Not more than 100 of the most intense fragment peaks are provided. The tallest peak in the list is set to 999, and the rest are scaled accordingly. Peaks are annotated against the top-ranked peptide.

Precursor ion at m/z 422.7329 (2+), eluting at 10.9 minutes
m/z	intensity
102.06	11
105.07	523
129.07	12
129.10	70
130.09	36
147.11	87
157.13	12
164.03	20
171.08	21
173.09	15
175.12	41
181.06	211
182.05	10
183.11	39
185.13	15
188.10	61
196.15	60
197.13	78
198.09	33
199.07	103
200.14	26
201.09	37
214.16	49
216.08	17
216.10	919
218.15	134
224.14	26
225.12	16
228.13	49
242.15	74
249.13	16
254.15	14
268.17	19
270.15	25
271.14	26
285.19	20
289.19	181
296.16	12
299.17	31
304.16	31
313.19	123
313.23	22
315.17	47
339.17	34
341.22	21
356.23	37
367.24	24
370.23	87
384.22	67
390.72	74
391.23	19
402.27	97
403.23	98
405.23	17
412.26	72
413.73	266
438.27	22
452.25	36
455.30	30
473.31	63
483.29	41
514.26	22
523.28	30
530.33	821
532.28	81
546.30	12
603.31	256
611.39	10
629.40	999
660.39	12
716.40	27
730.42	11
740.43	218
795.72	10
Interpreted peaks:
m/z 175.12: y1
m/z 304.16: y2
m/z 403.23: y3
m/z 532.28: y4
m/z 603.31: y5
m/z 716.40: y6
m/z 242.15: b2
m/z 313.19: b3
m/z 514.26: y4-18
m/z 224.14: b2-18
m/z 225.12: b2-17
m/z 296.16: b3-17
m/z 523.28: b5-18
m/z 214.16: a2
m/z 285.19: a3
m/z 413.73: parent-18^2
m/z 102.06: immonium E
Matches: {"QLAEVER": "99%"}
Molecular formula: C35H61N11O13
Explained intensity: 17%
Bonds covered: 6 of 6
Protein's organism: Nitratidesulfovibrio vulgaris
Order not shown by the fragments: none
Another precursor seems to contribute: SQVGALAAK, charge 2, m/z 422.75; its peaks: y1 147.11, b2 216.10, y2 218.15, y3 289.19, b3 315.17, y4 402.27, y5 473.31, y6 530.33, y7 629.40

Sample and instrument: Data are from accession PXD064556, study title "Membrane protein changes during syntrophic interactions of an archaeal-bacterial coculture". The study's record names Nitratidesulfovibrio vulgaris str. Hildenborough and Methanococcus maripaludis S2. Sample conditions: material: whole cells; medium: CCMA medium, anaerobic, 37 °C; time: stationary phase. Enzyme: trypsin. Acquisition details: instrument Orbitrap Exploris 480, fragmentation HCD.